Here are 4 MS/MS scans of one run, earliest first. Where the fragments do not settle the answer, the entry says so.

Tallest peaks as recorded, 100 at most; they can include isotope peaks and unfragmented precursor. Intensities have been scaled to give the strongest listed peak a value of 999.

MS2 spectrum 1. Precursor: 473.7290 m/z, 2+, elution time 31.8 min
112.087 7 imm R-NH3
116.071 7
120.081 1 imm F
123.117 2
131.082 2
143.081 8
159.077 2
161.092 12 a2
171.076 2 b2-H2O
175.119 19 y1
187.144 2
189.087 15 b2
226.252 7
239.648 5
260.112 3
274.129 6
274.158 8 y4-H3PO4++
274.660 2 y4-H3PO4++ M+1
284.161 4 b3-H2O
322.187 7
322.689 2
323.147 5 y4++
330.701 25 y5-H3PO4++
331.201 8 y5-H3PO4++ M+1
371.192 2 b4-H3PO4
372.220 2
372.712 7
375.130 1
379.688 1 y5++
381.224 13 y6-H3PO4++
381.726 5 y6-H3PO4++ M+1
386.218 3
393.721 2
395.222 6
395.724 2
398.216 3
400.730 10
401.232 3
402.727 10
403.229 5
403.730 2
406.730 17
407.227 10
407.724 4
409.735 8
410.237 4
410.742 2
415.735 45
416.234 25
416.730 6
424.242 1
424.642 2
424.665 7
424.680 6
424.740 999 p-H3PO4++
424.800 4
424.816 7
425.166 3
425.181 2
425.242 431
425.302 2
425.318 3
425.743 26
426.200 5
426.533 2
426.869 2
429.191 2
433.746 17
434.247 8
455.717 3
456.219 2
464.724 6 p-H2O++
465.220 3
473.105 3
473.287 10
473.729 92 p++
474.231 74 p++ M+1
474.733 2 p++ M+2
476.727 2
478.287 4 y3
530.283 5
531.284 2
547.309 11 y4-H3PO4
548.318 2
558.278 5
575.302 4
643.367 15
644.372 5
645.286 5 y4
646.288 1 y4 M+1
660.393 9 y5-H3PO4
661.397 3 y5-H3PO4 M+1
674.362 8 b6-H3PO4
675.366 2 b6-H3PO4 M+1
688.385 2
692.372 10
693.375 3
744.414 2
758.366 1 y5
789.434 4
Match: STIS(+79.97)FRR [0.99]
Modified residues: phosphorylation on S4
Bonds covered: 4 of 6
Residues the ladder does not order: S1-T2, F5-R6

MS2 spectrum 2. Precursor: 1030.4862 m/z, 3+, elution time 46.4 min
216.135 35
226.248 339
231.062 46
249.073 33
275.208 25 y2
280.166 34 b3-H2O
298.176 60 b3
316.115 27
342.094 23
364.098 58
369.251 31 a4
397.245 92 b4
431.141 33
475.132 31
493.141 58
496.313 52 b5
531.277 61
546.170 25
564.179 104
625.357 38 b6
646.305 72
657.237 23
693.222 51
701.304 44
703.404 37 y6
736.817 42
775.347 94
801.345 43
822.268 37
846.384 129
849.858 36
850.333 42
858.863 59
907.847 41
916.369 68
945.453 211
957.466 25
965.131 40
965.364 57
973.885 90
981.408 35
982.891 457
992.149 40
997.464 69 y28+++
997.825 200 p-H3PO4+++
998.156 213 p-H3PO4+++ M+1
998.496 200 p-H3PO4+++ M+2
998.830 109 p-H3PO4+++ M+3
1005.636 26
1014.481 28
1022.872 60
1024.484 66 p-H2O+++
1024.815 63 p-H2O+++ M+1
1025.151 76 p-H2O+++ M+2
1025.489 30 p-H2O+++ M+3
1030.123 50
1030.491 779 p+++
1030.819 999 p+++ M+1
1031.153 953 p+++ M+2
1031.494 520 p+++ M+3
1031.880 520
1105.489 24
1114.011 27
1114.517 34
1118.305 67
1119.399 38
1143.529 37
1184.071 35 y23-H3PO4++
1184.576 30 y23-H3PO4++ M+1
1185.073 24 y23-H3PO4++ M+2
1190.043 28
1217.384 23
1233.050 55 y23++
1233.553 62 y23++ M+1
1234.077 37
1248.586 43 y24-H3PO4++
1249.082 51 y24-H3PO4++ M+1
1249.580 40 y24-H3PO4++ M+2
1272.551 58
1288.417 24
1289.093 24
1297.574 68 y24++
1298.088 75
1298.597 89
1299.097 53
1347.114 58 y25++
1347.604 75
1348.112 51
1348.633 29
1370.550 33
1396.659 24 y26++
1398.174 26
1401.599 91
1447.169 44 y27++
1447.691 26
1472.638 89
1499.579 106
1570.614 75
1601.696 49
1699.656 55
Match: VPTVVESSSSSTVEASNSAEKT(+79.97)EPTTEKK [0.30]; VPTVVESSSSSTVEASNS(+79.97)AEKTEPTTEKK [0.20]; VPTVVESSSSSTVEAS(+79.97)NSAEKTEPTTEKK [0.15]; VPTVVESSS(+79.97)SSTVEASNSAEKTEPTTEKK [0.05]; another sequence or form [0.30]
Positional isomers that this scan does not fully resolve.

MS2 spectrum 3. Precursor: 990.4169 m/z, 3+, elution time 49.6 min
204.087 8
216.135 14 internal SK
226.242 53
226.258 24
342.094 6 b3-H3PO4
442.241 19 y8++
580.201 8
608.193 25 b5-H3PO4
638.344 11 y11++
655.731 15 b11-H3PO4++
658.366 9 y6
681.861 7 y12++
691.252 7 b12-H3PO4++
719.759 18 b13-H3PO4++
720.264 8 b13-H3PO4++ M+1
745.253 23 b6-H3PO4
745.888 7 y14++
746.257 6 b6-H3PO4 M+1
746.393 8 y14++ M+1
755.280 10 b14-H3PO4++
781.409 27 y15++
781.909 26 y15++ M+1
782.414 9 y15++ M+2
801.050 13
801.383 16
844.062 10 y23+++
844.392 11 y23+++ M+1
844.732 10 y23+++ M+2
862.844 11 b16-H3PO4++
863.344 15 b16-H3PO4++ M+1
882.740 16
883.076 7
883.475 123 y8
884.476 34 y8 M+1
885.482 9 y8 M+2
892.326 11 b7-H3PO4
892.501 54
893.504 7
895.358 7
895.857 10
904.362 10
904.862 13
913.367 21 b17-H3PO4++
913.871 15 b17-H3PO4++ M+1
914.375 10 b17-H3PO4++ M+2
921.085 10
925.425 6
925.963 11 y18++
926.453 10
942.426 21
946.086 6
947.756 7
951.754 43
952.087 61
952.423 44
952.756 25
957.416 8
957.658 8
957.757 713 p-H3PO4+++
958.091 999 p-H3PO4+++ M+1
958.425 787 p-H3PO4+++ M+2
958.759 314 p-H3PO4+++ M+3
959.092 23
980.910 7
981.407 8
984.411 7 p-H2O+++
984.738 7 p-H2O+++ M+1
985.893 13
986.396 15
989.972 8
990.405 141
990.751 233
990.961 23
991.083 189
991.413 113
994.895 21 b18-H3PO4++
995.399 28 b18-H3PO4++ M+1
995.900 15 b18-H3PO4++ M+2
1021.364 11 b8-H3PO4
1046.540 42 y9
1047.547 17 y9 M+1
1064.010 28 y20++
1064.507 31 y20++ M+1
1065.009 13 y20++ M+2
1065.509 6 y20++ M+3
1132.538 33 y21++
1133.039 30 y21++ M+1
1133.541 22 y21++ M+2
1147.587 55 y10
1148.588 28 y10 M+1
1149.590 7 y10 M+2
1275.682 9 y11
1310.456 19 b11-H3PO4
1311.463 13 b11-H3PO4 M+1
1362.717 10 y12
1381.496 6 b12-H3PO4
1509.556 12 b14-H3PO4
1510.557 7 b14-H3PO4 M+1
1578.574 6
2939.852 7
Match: (+42.01)-S(+79.97)DDEHHFESSDAGASKTYPQQAGNIR [0.90]
Modified residues: acetylation on the N-terminus and phosphorylation on S1
Bonds covered: 12 of 25
Residues the ladder does not order: S1-D3, E4-H5, F7-E8, S9-D11, G13-A14, P19-Q20, Q21-R26

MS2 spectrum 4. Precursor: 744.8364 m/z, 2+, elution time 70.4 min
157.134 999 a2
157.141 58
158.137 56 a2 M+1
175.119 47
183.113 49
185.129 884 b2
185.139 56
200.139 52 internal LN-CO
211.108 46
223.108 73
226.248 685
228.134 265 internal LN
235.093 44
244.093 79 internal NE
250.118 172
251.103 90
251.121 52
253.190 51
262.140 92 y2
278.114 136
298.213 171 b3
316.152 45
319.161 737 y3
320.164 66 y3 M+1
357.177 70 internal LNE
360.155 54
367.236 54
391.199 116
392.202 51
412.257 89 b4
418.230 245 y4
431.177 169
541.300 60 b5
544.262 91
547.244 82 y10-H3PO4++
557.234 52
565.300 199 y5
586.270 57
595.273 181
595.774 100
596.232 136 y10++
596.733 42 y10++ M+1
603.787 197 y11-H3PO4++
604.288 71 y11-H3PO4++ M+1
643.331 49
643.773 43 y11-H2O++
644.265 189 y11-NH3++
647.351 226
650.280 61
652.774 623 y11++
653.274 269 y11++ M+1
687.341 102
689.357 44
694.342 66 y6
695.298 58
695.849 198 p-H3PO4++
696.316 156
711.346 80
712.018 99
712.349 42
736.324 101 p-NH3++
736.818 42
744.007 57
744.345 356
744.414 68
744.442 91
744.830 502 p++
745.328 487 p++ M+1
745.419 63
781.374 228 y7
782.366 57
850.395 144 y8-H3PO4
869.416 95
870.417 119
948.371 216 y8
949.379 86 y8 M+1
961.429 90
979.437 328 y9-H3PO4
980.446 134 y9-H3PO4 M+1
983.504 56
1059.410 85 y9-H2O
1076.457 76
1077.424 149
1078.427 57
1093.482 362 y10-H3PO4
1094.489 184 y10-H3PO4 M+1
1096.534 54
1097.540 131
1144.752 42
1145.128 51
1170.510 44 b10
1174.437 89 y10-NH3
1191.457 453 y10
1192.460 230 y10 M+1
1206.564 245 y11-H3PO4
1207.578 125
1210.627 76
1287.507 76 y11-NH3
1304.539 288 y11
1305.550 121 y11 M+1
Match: AILNES(+79.97)SEFVGDK [0.95]
Modified residues: phosphorylation on S6
Bonds covered: 10 of 12
Residues the ladder does not order: A1-I2, D12-K13

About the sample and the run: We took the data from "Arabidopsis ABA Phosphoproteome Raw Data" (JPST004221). The sample was sourced from Arabidopsis thaliana. The study tracks how the Arabidopsis phosphoproteome responds to abscisic acid over time in shoots and roots. Two-week-old wild-type Col-0 seedlings were treated with 50 µM ABA for 0, 15, 30 and 90 min, with three independent biological replicates per condition. Sample details: strain: Col-0; genotype: wild type; material: root; treatment: abscisic acid (ABA); dose: 50 µM; time: 0 min; extract: phosphopeptide enrichment (HAMMOC). Proteolysis was carried out with trypsin. Instrument: Q Exactive, HCD.